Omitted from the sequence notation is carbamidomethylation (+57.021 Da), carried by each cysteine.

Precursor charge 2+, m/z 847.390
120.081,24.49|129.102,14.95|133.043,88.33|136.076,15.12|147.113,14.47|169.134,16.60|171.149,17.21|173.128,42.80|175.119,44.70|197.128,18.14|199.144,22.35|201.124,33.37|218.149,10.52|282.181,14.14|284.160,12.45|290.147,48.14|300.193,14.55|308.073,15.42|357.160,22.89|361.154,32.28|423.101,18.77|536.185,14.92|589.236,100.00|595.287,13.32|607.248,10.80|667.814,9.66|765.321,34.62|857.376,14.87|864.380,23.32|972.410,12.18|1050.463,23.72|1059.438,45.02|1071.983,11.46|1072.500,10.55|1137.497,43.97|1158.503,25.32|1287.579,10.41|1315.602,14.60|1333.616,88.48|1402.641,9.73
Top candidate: SLCPVSWVSAW(ox)DDR (prob. 75%) or other (prob. 25%)
Neutral mass: 1692.765 Da
Ions assigned: 175.12 (y1); 290.15 (y2); 607.25 (y4); 765.32 (y6); 864.38 (y7); 1050.46 (y8); 1137.50 (y9); 1333.62 (y11); 201.12 (b2); 361.15 (b3); 589.24 (y4-H2O); 1315.60 (y11-H2O); 173.13 (a2); 169.13 (internal-PV-CO); 197.13 (internal-PV); 284.16 (internal-PVS); 357.16 (internal-CPV); 133.04 (imm C(cam))

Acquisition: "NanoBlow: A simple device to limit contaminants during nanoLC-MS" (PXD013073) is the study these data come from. The sample derives from Mus musculus. The sample: material: brain tryptic digest; dose: 100 ng peptide injected. Cleavage enzyme: trypsin. Instrument: Q Exactive, HCD.